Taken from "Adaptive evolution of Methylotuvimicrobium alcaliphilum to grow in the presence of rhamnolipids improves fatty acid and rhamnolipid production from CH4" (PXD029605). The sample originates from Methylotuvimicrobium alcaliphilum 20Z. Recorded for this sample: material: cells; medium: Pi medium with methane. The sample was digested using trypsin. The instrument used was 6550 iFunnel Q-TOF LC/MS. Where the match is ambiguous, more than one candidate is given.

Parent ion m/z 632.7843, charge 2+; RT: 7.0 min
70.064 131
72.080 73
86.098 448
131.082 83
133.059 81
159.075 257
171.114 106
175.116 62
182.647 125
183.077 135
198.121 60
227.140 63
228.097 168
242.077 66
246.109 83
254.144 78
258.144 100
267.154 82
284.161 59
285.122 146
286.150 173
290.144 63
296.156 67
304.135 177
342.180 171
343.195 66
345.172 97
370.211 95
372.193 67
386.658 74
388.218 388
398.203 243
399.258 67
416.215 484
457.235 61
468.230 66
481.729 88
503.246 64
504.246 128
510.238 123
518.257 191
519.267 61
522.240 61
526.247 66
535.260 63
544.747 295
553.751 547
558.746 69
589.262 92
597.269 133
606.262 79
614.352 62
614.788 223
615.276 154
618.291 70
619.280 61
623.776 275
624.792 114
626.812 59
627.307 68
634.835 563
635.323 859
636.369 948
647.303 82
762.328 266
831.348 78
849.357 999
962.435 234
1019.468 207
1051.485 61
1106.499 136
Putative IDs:
1) ASSGLSDEEVDR (prob. 0.99)
Elemental formula: C49H81N15O24; Mass error: -3.0 ppm; Intensity explained: 53%; From protein: Chaperone protein DnaK (dnaK, G4T2C5)
Annotation: imm(V) 72.080 | imm(L/I) 86.098 | a2 131.082 | b2 159.075 | internal GL 171.114 | y1 175.116 | b3-H2O 228.097 | b3 246.109 | internal SGL 258.144 | b4-H2O 285.122 | y2 290.144 | y3-NH3 372.193 | a5 388.218 | b5-H2O 398.203 | b5 416.215 | y8++ 481.729 | b6 503.246 | y9++ 510.238 | y4 518.257 | y10-H2O++ 544.747 | y10++ 553.751 | y11++ 597.269 | prec-H2O++ 623.776 | y5 647.303 | y6 762.328 | y7-H2O 831.348 | y7 849.357 | y8 962.435 | y9 1019.468 | y10 1106.499